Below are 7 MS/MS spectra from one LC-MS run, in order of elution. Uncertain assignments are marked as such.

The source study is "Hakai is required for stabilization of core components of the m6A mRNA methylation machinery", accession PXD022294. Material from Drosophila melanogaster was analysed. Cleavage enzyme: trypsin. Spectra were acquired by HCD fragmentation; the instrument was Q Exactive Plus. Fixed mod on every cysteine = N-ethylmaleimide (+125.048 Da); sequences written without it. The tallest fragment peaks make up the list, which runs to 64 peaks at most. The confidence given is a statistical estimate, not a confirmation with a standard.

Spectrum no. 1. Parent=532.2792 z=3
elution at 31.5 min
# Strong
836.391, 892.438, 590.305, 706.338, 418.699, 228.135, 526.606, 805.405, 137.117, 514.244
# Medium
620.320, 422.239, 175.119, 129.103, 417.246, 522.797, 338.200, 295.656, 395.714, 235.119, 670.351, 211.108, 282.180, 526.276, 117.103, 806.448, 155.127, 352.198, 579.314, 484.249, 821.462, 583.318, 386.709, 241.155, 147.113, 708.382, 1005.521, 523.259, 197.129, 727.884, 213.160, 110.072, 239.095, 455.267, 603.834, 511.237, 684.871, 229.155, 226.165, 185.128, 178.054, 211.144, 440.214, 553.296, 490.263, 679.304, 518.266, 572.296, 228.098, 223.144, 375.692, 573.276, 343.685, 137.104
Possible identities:
- [Delta:H(2)C(2)]-NSKPHISVDTSQGAK (fairly confident, 85%)
From protein: Endoplasmic reticulum chaperone BiP (Hsc70-3, P29844)
Location: 124-138
Precursor neutral mass: 1593.816 Da
Interpreted peaks: 892.44 [y9]; 590.31 [b5]; 706.34 [y7]; 526.61 [parent-17(3+)]; 805.41 [y8]; 620.32 [y12(2+)]; 129.10 [y1-18]; 295.66 [b5(2+)]; 395.71 [b7(2+)]; 526.28 [parent-18(3+)]; 352.20 [b6(2+)]; 386.71 [b7-18(2+)]; 147.11 [y1]; 1005.52 [y10]; 727.88 [y14(2+)]; 110.07 [H immonium]; 490.26 [y5]; 572.30 [b5-18]; 228.10 [b2]; 573.28 [b5-17]; 343.69 [b6-17(2+)]

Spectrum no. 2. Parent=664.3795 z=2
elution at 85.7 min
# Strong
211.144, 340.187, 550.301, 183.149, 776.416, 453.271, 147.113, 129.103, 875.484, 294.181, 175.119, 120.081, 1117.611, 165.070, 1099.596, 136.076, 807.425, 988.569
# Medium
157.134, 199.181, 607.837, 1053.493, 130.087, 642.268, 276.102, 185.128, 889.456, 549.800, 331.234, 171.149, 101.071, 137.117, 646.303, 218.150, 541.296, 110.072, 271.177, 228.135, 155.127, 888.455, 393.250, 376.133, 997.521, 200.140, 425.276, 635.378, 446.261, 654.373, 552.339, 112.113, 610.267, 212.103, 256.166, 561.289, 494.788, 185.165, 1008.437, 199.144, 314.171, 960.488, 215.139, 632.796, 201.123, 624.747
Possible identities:
- [Delta:H(2)C(2)]-LAELVSKDDLAK (leaning, 80%)
Precursor neutral mass: 1326.744 Da
Interpreted peaks: 211.14 [b2]; 340.19 [b3]; 550.30 [y10-18(2+)]; 183.15 [a2]; 776.42 [y7]; 453.27 [b4]; 147.11 [y1]; 129.10 [y1-18]; 875.48 [y8]; 1117.61 [y10]; 1099.60 [y10-18]; 988.57 [y9]; 157.13 [LA-28 internal]; 130.09 [y1-17]; 185.13 [LA internal]; 331.23 [y3]; 218.15 [y2]; 997.52 [b9]; 200.14 [y2-18]; 425.28 [a4]; 446.26 [y4]; 552.34 [b5]; 112.11 [a1]; 561.29 [y5]; 494.79 [y9(2+)]; 314.17 [AEL internal]; 201.12 [y2-17]

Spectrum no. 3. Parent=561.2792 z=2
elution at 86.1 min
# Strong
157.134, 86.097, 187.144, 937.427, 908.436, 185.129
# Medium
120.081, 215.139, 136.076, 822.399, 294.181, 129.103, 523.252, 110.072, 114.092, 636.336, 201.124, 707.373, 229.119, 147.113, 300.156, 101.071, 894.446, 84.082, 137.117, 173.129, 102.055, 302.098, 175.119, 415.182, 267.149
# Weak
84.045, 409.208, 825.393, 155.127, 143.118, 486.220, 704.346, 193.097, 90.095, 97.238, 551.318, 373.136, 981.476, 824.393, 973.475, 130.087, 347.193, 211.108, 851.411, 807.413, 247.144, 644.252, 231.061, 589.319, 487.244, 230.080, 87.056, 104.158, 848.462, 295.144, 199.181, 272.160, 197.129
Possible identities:
- ALDDAINN[Deamidated]FK (confident, 98%)
From protein: T-complex protein 1 subunit theta (CCT8, Q7K3J0)
Location: 391-400
Precursor neutral mass: 1120.544 Da
Interpreted peaks: 157.13 [a2]; 86.10 [L/I immonium]; 937.43 [y8]; 185.13 [b2]; 120.08 [F immonium]; 822.40 [y7]; 294.18 [y2]; 129.10 [y1-18]; 523.25 [y4]; 636.34 [y5]; 201.12 [LD-28 internal]; 707.37 [y6]; 229.12 [LD internal]; 147.11 [y1]; 300.16 [b3]; 84.08 [K-17 immonium]; 302.10 [DDA internal]; 415.18 [b4]; 409.21 [y3]; 486.22 [b5]; 130.09 [y1-17]; 231.06 [DD internal]; 87.06 [N immonium]; 272.16 [a3]

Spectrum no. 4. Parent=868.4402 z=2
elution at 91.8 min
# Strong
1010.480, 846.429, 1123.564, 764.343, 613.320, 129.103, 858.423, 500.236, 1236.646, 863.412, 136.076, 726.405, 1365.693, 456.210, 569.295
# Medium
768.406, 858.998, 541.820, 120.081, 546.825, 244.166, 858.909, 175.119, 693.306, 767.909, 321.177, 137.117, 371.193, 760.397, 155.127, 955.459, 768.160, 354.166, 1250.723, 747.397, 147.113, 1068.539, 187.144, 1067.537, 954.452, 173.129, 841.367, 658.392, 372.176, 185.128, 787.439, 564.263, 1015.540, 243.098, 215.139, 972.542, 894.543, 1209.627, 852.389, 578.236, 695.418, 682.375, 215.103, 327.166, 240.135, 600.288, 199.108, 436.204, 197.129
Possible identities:
- [Delta:H(2)C(2)]-TDKEIIFVAEQDSSK (fairly confident, 85%)
From protein: Dolichyl-diphosphooligosaccharide--protein glycosyltransferase subunit 2 (OstDelta, Q7K110)
Location: 445-459
Precursor neutral mass: 1734.866 Da
Interpreted peaks: 1010.48 [y9]; 1123.56 [y10]; 764.34 [y7]; 613.32 [b5]; 129.10 [y1-18]; 500.24 [b4]; 1236.65 [y11]; 863.41 [y8]; 726.41 [b6]; 1365.69 [y12]; 120.08 [F immonium]; 693.31 [y6]; 321.18 [y3]; 371.19 [b3]; 354.17 [b3-17]; 747.40 [y13(2+)]; 147.11 [y1]; 564.26 [y5]; 243.10 [b2]; 972.54 [b8]; 215.10 [a2]; 436.20 [y4]

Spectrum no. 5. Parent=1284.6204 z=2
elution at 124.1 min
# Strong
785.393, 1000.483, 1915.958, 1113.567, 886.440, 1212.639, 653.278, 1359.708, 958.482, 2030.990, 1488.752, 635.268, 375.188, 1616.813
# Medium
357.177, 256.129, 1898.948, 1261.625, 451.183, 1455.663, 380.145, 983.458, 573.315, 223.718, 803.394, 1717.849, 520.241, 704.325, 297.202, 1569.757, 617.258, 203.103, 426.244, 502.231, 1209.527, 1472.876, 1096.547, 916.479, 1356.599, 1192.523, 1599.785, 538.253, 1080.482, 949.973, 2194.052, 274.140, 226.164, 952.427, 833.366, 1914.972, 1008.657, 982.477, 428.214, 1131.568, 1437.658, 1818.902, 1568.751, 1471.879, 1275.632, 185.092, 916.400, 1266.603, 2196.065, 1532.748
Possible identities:
- TTATYDPTTQEFVINTPDFEAAK[Label:13C(6)15N(2)] (confident, 99%)
Precursor neutral mass: 2567.226 Da
Interpreted peaks: 785.39 [y7]; 1000.48 [y9]; 1915.96 [y17]; 1113.57 [y10]; 886.44 [y8]; 1212.64 [y11]; 653.28 [b6]; 1359.71 [y12]; 958.48 [y17(2+)]; 2030.99 [y18]; 1488.75 [y13]; 635.27 [b6-18]; 375.19 [b4]; 1616.81 [y14]; 357.18 [b4-18]; 256.13 [b3-18]; 451.18 [ATYD internal]; 1455.66 [b13]; 380.15 [TYD internal]; 983.46 [y9-17]; 573.32 [y5]; 1717.85 [y15]; 520.24 [b5-18]; 704.33 [PTTQEF internal]; 297.20 [y3]; 1569.76 [b14 13C]; 203.10 [b2]; 426.24 [y4]; 1209.53 [b11]; 1096.55 [y10-17]; 1356.60 [b12]; 1599.79 [y14-17]; 538.25 [b5]; 1080.48 [b10]; 949.97 [y17-17(2+)]; 2194.05 [y19]; 274.14 [b3]; 226.16 [y2]; 952.43 [b9]; 833.37 [b8-18]; 982.48 [y9-18]; 428.21 [PTTQ internal]; 1437.66 [b13-18]; 1818.90 [y16]; 1568.75 [b14]; 185.09 [b2-18]

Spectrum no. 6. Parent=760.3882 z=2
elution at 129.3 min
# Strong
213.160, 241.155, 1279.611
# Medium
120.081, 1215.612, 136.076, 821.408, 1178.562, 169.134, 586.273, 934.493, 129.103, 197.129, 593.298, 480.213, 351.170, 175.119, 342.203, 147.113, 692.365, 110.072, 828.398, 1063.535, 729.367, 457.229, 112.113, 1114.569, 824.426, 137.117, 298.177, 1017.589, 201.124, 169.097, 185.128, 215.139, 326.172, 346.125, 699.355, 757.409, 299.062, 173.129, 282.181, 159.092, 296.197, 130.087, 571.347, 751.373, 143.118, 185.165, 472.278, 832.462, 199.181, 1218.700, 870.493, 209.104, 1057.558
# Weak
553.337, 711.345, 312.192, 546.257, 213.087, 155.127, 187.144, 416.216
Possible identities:
- [Delta:H(2)C(2)]-TLTDELEVIEGM[Oxidation]K (leaning, 75%)
Precursor neutral mass: 1518.762 Da
Interpreted peaks: 213.16 [a2]; 241.16 [b2]; 1279.61 [y11]; 1215.61 [y11-64]; 821.41 [y7]; 1178.56 [y10]; 586.27 [b5]; 934.49 [y8]; 129.10 [y1-18]; 197.13 [LT-18 internal]; 593.30 [y5]; 480.21 [y4]; 351.17 [y3]; 342.20 [b3]; 147.11 [y1]; 692.37 [y6]; 828.40 [b7]; 1063.54 [y9]; 457.23 [b4]; 1114.57 [y10-64]; 215.14 [LT internal]; 346.13 [TDE internal]; 699.36 [b6]; 757.41 [y7-64]; 130.09 [y1-17]; 751.37 [parent-18(2+)]; 870.49 [y8-64]; 187.14 [LT-28 internal]; 416.22 [y4-64]

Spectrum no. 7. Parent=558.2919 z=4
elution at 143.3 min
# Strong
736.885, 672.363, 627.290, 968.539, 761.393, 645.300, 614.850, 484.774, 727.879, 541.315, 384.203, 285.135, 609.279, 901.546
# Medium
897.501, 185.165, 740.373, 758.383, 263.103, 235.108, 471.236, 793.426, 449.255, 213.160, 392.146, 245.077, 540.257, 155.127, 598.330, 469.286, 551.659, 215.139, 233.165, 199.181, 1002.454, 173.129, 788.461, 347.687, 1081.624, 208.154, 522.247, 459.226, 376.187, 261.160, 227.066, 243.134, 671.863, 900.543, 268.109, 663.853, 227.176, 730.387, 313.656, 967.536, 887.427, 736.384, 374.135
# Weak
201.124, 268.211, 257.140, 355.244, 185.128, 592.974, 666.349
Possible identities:
- FHVSSSLEDFIAK[Label:13C(6)15N(2)]YENSLK[Label:13C(6)15N(2)] (confident, 99%)
Precursor neutral mass: 2229.138 Da
Interpreted peaks: 736.89 [y12(2+)]; 672.36 [y11(2+)]; 627.29 [b6-18]; 968.54 [y8]; 761.39 [y6]; 645.30 [b6]; 614.85 [y10(2+)]; 484.77 [y8(2+)]; 727.88 [y12-18(2+)]; 541.32 [y9(2+)]; 384.20 [b3]; 285.14 [b2]; 897.50 [y7]; 740.37 [b7-18]; 758.38 [b7]; 263.10 [DF internal]; 235.11 [DF-28 internal]; 471.24 [b4]; 793.43 [y13(2+)]; 449.26 [y7(2+)]; 392.15 [EDF internal]; 245.08 [ED internal]; 540.26 [b5-18]; 155.13 [y1]; 598.33 [y5]; 469.29 [y4]; 215.14 [LE-28 internal]; 233.17 [FI-28 internal]; 1002.45 [b9]; 173.13 [SL-28 internal]; 1081.62 [y9]; 208.15 [AK[Label:13C(6)15N(2)] internal]; 376.19 [DFI internal]; 261.16 [FI internal]; 227.07 [ED-18 internal]; 243.13 [LE internal]; 663.85 [y11-17(2+)]; 730.39 [a7]; 887.43 [b8]; 374.14 [EDF-18 internal]; 201.12 [SL internal]; 268.21 [y2]; 257.14 [a2]; 355.24 [y3]; 185.13 [IA internal]